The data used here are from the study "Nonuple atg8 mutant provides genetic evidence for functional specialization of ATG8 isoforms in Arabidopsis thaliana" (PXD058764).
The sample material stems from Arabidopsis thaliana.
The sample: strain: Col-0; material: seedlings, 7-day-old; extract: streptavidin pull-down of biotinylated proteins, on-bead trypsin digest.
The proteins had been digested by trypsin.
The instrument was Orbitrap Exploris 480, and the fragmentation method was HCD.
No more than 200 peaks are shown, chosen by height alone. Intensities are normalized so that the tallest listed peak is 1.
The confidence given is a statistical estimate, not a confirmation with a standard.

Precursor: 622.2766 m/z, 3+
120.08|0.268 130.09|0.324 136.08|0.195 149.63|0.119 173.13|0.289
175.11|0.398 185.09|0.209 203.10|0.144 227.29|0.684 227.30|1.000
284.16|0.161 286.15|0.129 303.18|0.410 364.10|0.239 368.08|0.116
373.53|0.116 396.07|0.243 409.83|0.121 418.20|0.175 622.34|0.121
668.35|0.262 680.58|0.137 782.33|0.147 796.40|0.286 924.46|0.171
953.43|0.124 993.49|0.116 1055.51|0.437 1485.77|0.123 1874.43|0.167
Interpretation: TTVC(mmts)DMIMQQLHDQR (prob. 99%)
Stretches of unproven order: C4-I7, L11-H12, Q14-R15
Ion assignments:
mz,ion
1055.51,y8
303.18,y2
175.11,a2
796.40,y6
668.35,y5
396.07,int(C(mmts)DM)
364.10,int(VC(mmts)D)
185.09,b2-H2O
418.20,y3
924.46,y7
284.16,b3-H2O
782.33,y12^2
203.10,b2
286.15,y2-NH3